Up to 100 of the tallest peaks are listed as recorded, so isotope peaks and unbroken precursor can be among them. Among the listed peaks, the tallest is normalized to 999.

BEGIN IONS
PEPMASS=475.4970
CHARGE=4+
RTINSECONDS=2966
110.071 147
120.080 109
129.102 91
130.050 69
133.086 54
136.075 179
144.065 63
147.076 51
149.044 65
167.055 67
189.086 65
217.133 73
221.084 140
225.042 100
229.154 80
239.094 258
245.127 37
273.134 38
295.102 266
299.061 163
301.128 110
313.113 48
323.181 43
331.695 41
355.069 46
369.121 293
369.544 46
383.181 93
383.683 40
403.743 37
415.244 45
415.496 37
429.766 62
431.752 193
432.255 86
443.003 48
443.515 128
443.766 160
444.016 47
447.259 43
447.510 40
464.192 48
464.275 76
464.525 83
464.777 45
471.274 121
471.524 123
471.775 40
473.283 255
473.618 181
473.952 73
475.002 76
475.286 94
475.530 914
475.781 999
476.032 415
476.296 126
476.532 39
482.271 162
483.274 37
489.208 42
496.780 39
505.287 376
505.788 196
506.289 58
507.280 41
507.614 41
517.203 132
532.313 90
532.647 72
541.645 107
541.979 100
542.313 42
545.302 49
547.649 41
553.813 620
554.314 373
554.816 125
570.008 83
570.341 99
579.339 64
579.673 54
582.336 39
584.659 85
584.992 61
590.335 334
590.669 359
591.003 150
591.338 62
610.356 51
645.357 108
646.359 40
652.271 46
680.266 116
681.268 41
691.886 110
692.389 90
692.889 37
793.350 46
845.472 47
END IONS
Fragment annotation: 331.695 (y5^2), 431.752 (y7^2), 505.287 (y8^2), 553.813 (y9^2), 369.544 (y9^3), 610.356 (y10^2), 691.886 (y11^2), 507.280 (y12^3), 517.203 (b4), 680.266 (b5), 793.350 (b6), 645.357 (y5-NH3), 323.181 (y5-NH3^2), 845.472 (y7-NH3), 545.302 (y9-NH3^2), 189.086 (a2), 489.208 (a4), 652.271 (a5), 464.192 (internal-YHY), 110.071 (immonium H), 120.080 (immonium F), 136.075 (immonium Y), 432.255 (y7^2 iso1), 505.788 (y8^2 iso1), 506.289 (y8^2 iso2), 507.614 (y12^3 iso1), 554.314 (y9^2 iso1), 554.816 (y9^2 iso2), 646.359 (y5-NH3 iso1), 681.268 (b5 iso1), 692.389 (y11^2 iso1), 692.889 (y11^2 iso2)
Candidate: DTYHYLPFSLPHRRP
Probability correct: 99%
Calculated mass: 1897.9588 Da; Backbone bonds with an ion: 7 of 14; Protein: Clusterin (CLU, P10909); Position in protein: 202-216; Protein's organism: Homo sapiens; Precursor neutral mass: 1897.959 Da; Order not fixed by the main ion series: D1-Y3, S9-L10, P11-P15

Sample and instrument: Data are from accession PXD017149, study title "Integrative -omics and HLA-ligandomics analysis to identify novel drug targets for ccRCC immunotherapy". The sample material stems from Homo sapiens. Take into account that no protease digestion was applied to these peptides. Instrument and fragmentation method: LTQ Orbitrap, HCD.